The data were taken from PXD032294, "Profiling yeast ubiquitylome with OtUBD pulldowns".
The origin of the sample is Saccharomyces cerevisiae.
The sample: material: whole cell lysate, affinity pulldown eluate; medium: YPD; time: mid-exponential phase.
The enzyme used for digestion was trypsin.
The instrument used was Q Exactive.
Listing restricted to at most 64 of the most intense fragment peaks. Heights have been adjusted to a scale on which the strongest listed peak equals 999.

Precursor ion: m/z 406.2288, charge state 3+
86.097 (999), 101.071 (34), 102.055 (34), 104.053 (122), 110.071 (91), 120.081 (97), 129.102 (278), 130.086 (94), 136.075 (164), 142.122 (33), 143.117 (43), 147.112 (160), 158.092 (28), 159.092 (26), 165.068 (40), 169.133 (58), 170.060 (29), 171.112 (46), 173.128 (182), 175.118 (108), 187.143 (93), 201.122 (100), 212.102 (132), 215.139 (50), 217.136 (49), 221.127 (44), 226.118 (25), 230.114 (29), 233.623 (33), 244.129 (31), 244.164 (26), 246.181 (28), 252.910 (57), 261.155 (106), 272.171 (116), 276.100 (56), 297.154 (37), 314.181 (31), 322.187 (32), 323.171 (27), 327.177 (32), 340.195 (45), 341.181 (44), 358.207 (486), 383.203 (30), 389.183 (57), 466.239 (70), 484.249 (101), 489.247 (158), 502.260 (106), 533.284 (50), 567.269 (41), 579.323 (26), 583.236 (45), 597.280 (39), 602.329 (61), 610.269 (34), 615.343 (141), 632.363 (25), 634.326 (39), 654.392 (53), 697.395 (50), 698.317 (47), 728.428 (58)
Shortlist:
- KGQSTLLMPNK, 99%
Calculated mass: 1215.6645 Da | Intensity explained: 61% | Cleavages seen: 7 of 10 | From protein: Eukaryotic peptide chain release factor GTP-binding subunit (SUP35, P05453) | Protein positions: 516-526 | Species: Saccharomyces cerevisiae | Stretches of unproven order: K1-Q3, S4-T5
Matched peaks: 86.097 imm. L/I, 101.071 imm. Q, 104.053 imm. M, 129.102 y1-H2O, 130.086 y1-NH3, 147.112 y1, 187.143 int TL-CO, 212.102 int PN, 215.139 int TL, 244.129 y2-NH3, 261.155 y2, 297.154 b3-NH3, 314.181 b3, 340.195 y3-H2O, 341.181 y3-NH3, 358.207 y3, 383.203 b4-H2O, 484.249 b5-H2O, 489.247 y4, 502.260 b5, 602.329 y5, 615.343 b6, 728.428 b7